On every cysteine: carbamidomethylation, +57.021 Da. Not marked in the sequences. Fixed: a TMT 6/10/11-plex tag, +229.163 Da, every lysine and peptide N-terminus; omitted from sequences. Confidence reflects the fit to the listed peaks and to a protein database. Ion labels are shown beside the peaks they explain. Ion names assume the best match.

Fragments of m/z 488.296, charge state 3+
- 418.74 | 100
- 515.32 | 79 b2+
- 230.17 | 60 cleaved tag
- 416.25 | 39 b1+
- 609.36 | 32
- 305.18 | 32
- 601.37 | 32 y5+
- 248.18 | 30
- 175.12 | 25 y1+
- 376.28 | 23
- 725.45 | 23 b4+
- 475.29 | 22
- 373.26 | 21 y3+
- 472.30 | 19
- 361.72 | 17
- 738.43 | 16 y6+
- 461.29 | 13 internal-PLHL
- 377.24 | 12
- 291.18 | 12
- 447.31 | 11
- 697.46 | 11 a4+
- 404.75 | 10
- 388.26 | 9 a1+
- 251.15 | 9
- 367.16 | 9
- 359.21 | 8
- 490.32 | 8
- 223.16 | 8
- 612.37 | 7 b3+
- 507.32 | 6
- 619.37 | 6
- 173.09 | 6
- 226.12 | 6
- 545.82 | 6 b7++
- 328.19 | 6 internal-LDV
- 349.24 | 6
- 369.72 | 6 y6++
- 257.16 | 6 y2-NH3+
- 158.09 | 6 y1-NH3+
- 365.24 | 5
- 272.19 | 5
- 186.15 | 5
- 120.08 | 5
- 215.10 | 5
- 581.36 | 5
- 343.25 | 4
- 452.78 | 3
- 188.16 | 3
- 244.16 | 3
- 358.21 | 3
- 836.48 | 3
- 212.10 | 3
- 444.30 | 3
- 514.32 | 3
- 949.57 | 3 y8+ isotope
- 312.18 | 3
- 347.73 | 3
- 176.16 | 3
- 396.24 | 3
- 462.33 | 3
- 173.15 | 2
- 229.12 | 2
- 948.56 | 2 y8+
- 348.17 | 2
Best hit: WVPLHLDVVR 99%
Modifications: only the fixed ones
Calculated monoisotopic mass: 1461.8659 Da
Matched intensity: 44%
Cleavages seen: 7 of 9
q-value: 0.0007
From protein: La-related protein 1B (LARP1B, Q659C4)
Species: Homo sapiens
Neutral mass: 1461.866 Da
Residues the ladder does not order: L6-D7

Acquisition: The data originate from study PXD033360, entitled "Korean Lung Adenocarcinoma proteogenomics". The sample was sourced from Homo sapiens. Proteogenomic study of lung adenocarcinoma in never-smokers lacking EGFR and ALK alterations, integrating genome, transcriptome and TMT-based proteome and phosphoproteome of tumors and adjacent normal tissue. Tumors were classified into proliferation, immune, angiogenesis and metabolism subgroups with distinct outcomes. Each run is one high-pH fraction of a TMT 10-plex set mixing several patients' samples. Recorded for this sample: material: lung tissue; clinical group: never-smoker lung adenocarcinoma without EGFR or ALK alteration; extract: tryptic peptides, high-pH reversed-phase fraction, global proteome; fraction: 22. Peptides were produced with trypsin as the protease. Recorded with HCD fragmentation (instrument: Q Exactive).